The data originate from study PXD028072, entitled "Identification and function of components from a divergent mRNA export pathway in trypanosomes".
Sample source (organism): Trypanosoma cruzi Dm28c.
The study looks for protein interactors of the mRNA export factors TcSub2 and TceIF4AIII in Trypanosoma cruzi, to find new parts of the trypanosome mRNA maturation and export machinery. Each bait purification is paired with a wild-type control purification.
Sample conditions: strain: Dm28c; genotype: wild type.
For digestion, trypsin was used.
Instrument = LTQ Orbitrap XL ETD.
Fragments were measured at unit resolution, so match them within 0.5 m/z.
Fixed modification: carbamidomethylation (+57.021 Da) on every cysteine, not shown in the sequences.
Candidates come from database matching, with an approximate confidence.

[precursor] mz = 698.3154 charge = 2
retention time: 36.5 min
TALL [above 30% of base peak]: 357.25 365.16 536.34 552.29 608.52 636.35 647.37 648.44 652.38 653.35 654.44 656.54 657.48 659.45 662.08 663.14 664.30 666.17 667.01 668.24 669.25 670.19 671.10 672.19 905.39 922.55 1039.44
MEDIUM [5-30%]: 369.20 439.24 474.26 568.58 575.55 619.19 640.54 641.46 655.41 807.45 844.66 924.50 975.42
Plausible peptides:
* DKIDCIDDVM[Oxidation]R 0.90
Modified residues: oxidation on M10
Mass error: -0.5 ppm
Share of listed intensity explained: 10%
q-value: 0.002
Taxon: Trypanosoma cruzi
Precursor neutral mass: 1394.616 Da
Peak identities:
357.25,b3
536.34,y4
924.50,y7
975.42,b8
1039.44,y8